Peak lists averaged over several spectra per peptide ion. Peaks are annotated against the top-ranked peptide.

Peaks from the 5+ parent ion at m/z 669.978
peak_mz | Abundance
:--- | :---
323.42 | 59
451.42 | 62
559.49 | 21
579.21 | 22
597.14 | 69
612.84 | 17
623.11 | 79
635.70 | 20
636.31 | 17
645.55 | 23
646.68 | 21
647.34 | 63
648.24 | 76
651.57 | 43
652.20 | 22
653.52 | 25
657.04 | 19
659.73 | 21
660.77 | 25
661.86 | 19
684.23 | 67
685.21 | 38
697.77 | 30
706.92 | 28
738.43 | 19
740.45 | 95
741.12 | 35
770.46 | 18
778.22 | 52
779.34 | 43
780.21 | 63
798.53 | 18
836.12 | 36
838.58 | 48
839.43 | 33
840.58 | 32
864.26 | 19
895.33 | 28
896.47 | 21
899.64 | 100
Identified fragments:
  451.42 y1
  579.21 y2
  836.12 y12(2+)
  684.23 b9(2+)
  740.45 b10(2+)
  838.58 b12(2+)
  895.33 b13(2+)
Possible identities: {"(itraq8)-LLIDHVEELLPVIYTPTVGEAC(cam)QK(itraq8)": "90%"}
Formula: C138[13C]14H249N35[15N]2O44S; Theoretical neutral mass: 3344.8515 Da; Matched intensity: 23%; Source protein: NADP-dependent malic enzyme 4, chloroplastic (NADP-ME4, Q9CA83); Order taken from the database: L1-L9, P11-V12, Y14-C22

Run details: The specimen is from Arabidopsis thaliana. The data were collected using CID fragmentation. Fragment m/z values are accurate only to about 0.5.